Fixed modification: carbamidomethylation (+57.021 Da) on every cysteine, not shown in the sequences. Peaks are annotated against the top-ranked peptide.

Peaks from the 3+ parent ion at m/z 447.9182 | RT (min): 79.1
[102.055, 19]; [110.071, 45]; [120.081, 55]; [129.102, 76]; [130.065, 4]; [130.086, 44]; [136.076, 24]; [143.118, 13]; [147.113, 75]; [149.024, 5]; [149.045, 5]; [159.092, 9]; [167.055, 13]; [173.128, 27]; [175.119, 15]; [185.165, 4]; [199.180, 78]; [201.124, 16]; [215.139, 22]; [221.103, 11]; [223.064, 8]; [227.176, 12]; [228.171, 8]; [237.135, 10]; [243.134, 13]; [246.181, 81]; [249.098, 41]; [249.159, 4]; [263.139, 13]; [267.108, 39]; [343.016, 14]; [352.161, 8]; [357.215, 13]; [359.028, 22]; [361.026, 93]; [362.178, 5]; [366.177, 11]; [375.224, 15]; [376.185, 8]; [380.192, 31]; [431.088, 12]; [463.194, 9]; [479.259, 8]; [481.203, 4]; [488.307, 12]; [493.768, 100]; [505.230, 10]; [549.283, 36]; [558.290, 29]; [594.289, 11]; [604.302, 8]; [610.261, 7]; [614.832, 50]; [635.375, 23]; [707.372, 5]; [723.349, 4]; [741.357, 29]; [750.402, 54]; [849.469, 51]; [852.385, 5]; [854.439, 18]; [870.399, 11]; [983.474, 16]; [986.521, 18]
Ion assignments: 147.11 y1, 246.18 y2, 375.22 y3, 488.31 y4, 635.38 y5, 750.40 y6, 849.47 y7, 986.52 y8, 493.77 y8 2+, 558.29 y9 2+, 614.83 y10 2+, 227.18 b2, 707.37 b6, 854.44 b7, 129.10 y1-H2O, 130.09 y1-NH3, 228.17 y2-H2O, 357.22 y3-H2O, 549.28 y9-H2O 2+, 199.18 a2, 215.14 internal-IE-CO, 237.14 internal-HV, 243.13 internal-IE, 249.10 internal-EH-H2O, 267.11 internal-EH, 352.16 internal-HVD, 366.18 internal-EHV, 376.19 internal-DFL, 380.19 internal-IEH, 479.26 internal-IEHV, 481.20 internal-EHVD, 505.23 internal-DFLE, 102.06 E immonium, 110.07 H immonium, 120.08 F immonium
Sequence: IIEHVDFLEVK
Probability: 99%
Formula: C63H100N14O18
Calculated mass: 1340.7340 Da
Mass error: -0.9 ppm
Intensity explained: 73%
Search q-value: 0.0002
Order not shown by the fragments: none

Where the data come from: Protein cleavage by trypsin.